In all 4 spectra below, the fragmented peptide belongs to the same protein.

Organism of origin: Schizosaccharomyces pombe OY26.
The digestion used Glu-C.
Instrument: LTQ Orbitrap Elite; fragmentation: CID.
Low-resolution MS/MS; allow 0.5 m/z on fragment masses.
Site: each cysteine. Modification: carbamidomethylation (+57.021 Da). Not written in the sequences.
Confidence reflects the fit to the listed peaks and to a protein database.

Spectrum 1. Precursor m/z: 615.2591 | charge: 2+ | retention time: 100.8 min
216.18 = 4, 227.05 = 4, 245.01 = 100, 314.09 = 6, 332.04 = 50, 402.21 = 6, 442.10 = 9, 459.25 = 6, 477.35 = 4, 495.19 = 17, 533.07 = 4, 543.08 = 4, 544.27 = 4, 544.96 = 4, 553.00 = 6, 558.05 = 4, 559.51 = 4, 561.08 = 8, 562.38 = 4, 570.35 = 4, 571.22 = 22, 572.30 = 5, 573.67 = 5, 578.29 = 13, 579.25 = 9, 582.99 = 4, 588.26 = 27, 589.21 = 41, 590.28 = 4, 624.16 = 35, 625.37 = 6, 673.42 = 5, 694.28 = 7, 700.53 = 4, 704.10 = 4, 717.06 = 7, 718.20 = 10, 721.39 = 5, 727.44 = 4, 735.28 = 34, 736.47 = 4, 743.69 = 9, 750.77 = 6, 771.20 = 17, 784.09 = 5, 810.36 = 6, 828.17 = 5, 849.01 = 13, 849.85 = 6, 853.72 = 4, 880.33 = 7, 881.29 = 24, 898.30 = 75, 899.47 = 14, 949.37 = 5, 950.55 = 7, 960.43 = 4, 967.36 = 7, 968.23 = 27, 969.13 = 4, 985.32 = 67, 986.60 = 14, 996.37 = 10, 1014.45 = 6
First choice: TNWGFEYSPE
Est. probability: 0.99
Fragment ions: 227.05 y2-H2O, 245.01 y2, 314.09 y3-H2O, 332.04 y3, 402.21 b3, 442.10 b4-NH3, 459.25 b4, 495.19 y4, 588.26 b5-H2O, 624.16 y5, 718.20 b6-NH3, 735.28 b6, 736.47 b6 M+1, 771.20 y6, 828.17 y7, 880.33 b7-H2O, 881.29 b7-NH3, 898.30 b7, 899.47 b7 M+1, 967.36 b8-H2O, 968.23 b8-NH3, 969.13 b8-NH3 M+1, 985.32 b8, 996.37 y8-H2O, 1014.45 y8

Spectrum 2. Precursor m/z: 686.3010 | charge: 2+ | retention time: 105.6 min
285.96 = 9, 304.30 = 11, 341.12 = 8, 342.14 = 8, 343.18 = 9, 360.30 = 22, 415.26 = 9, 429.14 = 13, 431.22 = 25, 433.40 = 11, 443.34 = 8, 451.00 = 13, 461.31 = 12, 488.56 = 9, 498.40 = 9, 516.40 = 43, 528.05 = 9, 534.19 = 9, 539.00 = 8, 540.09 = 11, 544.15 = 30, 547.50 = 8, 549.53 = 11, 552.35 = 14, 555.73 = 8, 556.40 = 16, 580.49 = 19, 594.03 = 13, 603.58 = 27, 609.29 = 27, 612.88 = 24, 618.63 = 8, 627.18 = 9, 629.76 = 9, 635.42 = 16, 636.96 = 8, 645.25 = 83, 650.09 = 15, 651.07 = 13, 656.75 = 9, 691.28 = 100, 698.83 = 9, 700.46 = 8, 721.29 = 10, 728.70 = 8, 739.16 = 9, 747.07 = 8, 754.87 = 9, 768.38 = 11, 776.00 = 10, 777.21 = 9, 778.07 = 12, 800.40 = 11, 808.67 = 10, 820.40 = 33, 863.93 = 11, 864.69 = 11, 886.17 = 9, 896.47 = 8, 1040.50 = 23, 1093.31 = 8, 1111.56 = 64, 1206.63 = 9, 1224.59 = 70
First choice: TFSDTEPDFALE
Est. probability: 0.99
Fragment ions: 451.00 b4, 534.19 b5-H2O, 552.35 b5, 691.28 y6, 820.40 y7, 1040.50 b9, 1093.31 b10-H2O, 1111.56 b10, 1206.63 b11-H2O, 1224.59 b11

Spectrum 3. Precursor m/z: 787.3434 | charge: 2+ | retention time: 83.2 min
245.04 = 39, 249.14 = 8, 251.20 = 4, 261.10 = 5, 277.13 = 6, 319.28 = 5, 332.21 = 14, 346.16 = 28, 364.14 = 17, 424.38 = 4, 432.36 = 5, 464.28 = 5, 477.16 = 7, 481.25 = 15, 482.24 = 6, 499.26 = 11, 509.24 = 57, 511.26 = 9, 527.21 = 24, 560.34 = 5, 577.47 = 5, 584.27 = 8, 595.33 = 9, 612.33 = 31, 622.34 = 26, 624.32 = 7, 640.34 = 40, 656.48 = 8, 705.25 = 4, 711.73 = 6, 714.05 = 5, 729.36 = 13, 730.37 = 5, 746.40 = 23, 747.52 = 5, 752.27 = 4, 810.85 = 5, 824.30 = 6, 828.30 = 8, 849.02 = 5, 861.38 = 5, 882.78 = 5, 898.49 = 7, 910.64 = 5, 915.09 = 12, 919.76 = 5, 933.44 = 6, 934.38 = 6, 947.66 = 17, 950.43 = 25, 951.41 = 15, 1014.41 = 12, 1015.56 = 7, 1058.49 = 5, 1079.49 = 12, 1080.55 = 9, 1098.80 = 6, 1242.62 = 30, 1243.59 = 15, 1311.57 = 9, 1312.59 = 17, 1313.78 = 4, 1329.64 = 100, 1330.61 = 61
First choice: SKETNWGFEYSPE
Est. probability: 0.99
Fragment ions: 245.04 y2, 332.21 y3, 477.16 y4-H2O, 560.34 b5, 624.32 y5, 729.36 b6-NH3, 730.37 b6-NH3 M+1, 746.40 b6, 747.52 b6 M+1, 828.30 y7, 933.44 b8-NH3, 950.43 b8, 951.41 b8 M+1, 1014.41 y8, 1015.56 y8 M+1, 1079.49 b9, 1080.55 b9 M+1, 1242.62 b10, 1243.59 b10 M+1, 1311.57 b11-H2O, 1312.59 b11-NH3, 1313.78 b11-NH3 M+1, 1329.64 b11, 1330.61 b11 M+1

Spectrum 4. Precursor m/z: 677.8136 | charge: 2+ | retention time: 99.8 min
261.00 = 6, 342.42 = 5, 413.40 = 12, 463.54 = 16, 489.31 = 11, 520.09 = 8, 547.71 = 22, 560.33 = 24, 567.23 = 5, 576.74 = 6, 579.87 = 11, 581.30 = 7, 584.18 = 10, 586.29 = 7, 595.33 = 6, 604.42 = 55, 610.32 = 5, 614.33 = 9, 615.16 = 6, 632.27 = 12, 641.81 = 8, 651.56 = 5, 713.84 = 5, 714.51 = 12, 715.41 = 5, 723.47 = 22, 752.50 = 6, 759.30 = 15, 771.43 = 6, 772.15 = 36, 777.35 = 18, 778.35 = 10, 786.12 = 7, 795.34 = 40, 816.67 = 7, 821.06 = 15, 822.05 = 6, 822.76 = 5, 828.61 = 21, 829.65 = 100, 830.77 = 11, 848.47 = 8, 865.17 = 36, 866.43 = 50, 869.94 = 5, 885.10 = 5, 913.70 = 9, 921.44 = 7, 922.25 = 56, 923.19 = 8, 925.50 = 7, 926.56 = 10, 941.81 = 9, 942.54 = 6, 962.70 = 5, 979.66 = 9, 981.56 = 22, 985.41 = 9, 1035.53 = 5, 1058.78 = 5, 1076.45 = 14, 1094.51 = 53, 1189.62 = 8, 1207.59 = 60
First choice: MSTPNTYADLIE
Est. probability: 0.99
Fragment ions: 489.31 y4, 560.33 y5, 614.33 b6-H2O, 632.27 b6, 723.47 y6, 777.35 b7-H2O, 795.34 b7, 848.47 b8-H2O, 866.43 b8, 921.44 y8-NH3, 981.56 b9, 1035.53 y9, 1076.45 b10-H2O, 1094.51 b10, 1189.62 b11-H2O, 1207.59 b11

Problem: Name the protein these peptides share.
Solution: 2-isopropylmalate synthase (leu3, O59736).

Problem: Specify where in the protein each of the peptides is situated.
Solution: SKETNWGFEYSPE (183-195), TNWGFEYSPE (186-195), TFSDTEPDFALE (196-207), MSTPNTYADLIE (234-245).

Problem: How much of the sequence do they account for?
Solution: 6% of the protein: 37 of 584 residues.